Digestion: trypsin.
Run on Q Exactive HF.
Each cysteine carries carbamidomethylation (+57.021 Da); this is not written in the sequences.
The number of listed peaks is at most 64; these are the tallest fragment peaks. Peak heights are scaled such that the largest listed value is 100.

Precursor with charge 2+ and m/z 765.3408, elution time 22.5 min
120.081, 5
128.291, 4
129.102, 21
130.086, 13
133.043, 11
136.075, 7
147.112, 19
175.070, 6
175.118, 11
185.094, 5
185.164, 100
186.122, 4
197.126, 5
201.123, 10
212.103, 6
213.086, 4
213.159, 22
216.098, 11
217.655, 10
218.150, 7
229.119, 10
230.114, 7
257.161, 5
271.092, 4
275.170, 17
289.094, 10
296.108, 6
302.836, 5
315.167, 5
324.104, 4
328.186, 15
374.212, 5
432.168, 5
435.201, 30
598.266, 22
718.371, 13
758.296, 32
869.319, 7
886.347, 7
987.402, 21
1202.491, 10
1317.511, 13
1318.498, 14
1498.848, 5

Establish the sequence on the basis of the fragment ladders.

The 2+ precursor at m/z 765.3408 corresponds to a neutral mass of 1528.667 Da.

y ions read from the C-terminal end; the starting point is water plus a proton (19.018):
y1 147.112: +128.094 = K
y2 218.150: +71.038 = A
y3 275.170: +57.020 = G
y4 435.201: +160.031 = C(+57.02)
y5 598.266: +163.065 = Y
y6 758.296: +160.030 = C(+57.02)
y7 886.347: +128.051 = Q
y8 987.402: +101.055 = T
y10 1202.491: +215.089 = possibly N + T, or Q + S (order not shown)
y11 1317.511: +115.020 = D
Interval from the last y ion to the full peptide (MH+): 212.16 = possibly L/I + V (order not shown)

b series, N-terminal end first, starting from the mass of a proton (1.007):
b2 213.159: +212.152 = possibly L/I + V (order not shown)
b3 328.186: +115.027 = D

Sequence with mass gaps: [gap 212.152]D[gap 215.089]TQCYCGAK.

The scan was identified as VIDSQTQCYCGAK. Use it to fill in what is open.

212.152 Da is VI, whose residues add up to 212.152.
215.089 Da is SQ, whose residues add up to 215.091.
Peptide mass: 1528.665 Da (calculated).

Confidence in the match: 0.99
Interpreted peaks: 129.102 = y1-H2O, 130.086 = y1-NH3, 133.043 = imm C(cam), 136.075 = imm Y, 147.112 = y1, 185.164 = a2, 201.123 = y2-NH3, 212.103 = internal QT-H2O, 213.159 = b2, 216.098 = internal SQ, 218.150 = y2, 229.119 = internal ID, 230.114 = internal QT, 257.161 = y3-H2O, 275.170 = y3, 289.094 = internal QC, 328.186 = b3, 432.168 = internal DSQT, 435.201 = y4, 598.266 = y5, 758.296 = y6, 869.319 = y7-NH3, 886.347 = y7, 987.402 = y8, 1202.491 = y10, 1317.511 = y11